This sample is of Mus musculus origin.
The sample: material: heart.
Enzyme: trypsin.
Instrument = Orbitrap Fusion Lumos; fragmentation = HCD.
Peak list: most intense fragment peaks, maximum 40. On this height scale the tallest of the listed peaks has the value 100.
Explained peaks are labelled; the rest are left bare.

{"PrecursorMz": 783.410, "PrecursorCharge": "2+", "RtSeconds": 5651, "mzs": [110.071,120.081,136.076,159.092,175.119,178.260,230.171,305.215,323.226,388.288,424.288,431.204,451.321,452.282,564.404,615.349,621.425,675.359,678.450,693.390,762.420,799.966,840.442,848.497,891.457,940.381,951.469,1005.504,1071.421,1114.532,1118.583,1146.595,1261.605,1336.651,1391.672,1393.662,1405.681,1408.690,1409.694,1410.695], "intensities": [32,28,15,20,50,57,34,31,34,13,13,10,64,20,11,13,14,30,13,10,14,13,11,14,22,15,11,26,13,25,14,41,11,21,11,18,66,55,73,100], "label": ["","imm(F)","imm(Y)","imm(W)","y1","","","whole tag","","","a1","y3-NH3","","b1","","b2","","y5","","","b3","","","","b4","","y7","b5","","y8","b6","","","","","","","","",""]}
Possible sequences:
1) (+304.21)-FYFENLWSR (prob. 99%)
Modified residues: a TMTpro tag on the N-terminus; Elemental formula: C70[13C]7H105N15[15N]2O18; Calculated mass: 1564.7999 Da; Explained intensity: 31%; From protein: Calcium/calmodulin-dependent protein kinase type II subunit alpha (Camk2a, P11798); Location: 397-405; Precursor neutral mass: 1564.805 Da